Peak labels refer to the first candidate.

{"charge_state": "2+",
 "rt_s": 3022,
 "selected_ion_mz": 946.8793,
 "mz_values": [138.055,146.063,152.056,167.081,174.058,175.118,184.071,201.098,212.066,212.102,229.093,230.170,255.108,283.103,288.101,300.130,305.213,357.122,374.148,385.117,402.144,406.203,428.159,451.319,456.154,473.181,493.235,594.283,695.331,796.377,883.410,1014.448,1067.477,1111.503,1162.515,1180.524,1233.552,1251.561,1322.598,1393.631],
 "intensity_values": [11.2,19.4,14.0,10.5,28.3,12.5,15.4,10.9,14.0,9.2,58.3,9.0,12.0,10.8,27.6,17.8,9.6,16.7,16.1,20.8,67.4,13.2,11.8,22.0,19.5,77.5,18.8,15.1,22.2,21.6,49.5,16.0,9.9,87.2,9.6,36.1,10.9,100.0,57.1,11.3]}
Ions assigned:
175.118	y1
406.203	y4
493.235	y5
594.283	y6
695.331	y7
796.377	y8
883.410	y9
1014.448	y10
1111.503	y11
174.058	b1
288.101	b2
402.144	b3
473.181	b4
1180.524	y12-98
1251.561	y13-98
1322.598	y14-98
1393.631	y15-98
385.117	b3-17
456.154	b4-17
146.063	a1
374.148	a3
201.098	NN-28 internal
229.093	NN internal
300.130	NNA internal
Suggested sequence: (ac)-MNNAAAS(ph)PMSTTTSSSGR
Probability correct: 99%
Alternatives: none in contention
PTMs: acetylation on the N-terminus and phosphorylation on S7 | Formula: C69H118N23O33PS2 | Precursor error: -0.1 ppm | Matched intensity: 81% | Source protein: SPT3, SAGA and STAGA complex component (Supt3, B0QZW5) | Protein positions: 1-18 | Protein's organism: Mus musculus | Precursor neutral mass: 1891.744 Da | Stretches of unproven order: A5-S7, S15-G17

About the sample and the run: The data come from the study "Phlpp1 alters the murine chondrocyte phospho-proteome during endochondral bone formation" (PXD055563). The sample under study is from Mus musculus. The sample: material: chondrocytes; extract: phosphopeptide enriched (Fe-NTA); fraction: 12. The sample was digested using trypsin. Mass spectrometer: Orbitrap Fusion Lumos.